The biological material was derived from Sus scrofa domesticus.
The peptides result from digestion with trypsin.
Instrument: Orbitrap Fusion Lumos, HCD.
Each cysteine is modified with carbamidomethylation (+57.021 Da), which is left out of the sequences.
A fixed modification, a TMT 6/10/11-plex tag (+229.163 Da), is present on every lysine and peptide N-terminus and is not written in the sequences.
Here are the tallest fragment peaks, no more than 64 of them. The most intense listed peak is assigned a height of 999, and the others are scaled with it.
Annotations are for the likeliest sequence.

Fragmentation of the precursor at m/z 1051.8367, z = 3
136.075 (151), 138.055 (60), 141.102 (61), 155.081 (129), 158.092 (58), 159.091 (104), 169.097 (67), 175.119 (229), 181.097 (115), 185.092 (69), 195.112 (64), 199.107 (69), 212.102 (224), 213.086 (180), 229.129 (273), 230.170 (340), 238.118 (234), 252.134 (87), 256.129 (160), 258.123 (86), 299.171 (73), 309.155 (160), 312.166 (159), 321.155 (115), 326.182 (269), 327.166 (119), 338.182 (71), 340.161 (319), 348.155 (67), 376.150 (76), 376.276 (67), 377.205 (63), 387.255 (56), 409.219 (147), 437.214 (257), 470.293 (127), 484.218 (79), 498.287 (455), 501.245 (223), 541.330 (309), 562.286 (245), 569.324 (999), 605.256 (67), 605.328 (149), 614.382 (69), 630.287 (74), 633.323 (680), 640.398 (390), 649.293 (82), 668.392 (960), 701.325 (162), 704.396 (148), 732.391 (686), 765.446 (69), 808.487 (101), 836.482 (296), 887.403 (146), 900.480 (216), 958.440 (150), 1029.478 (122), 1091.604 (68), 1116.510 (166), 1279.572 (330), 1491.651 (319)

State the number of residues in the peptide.
Number of residues: 28.

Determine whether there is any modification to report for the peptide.
Affirmative: oxidation on M1.

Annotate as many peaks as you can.
mz,ion
175.119,y1 +R
338.182,y2 +Y
501.245,y3 +Y
630.287,y4 +E
701.325,y5 +A
887.403,y6 +W
958.440,y7 +A
1029.478,y8 +A
1116.510,y9 +S
1279.572,y10 +Y
1491.651,y12 +PD
377.205,b1 +M[Oxidation]
562.286,b3 +GQ
633.323,b4 +A
732.391,b5 +V
900.480,b7 +PA
158.092,y1-NH3
321.155,y2-NH3
484.218,y3-NH3
498.287,b3-CH4SO
569.324,b4-CH4SO
668.392,b5-CH4SO
765.446,b6-CH4SO
836.482,b7-CH4SO
1091.604,b10-CH4SO
605.328,a4
704.396,a5
212.102,int PGG
238.118,int PTG-H2O
252.134,int PPG
256.129,int PTG
299.171,int QAV
309.155,int PPGG
327.166,int APTG
340.161,int PGGQ
376.150,int PDY
437.214,int PPGGQ
605.256,int PDYSAA
136.075,imm Y
159.091,imm W
230.170,whole tag

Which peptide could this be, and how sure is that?
M[Oxidation]GQAVPAPTGAPPGGQPDYSAAWAEYYR (very strong)

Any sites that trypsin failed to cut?
There are none.

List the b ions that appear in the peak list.
b1, b3, b4, b5 and b7.

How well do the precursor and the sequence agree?
Using the theoretical m/z of 1051.8361, one obtains an error of +0.6 ppm.

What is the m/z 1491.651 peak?
m/z 1491.651 is identified as y12, representing the last 12 residues (PDYSAAWAEYYR), charge 1+.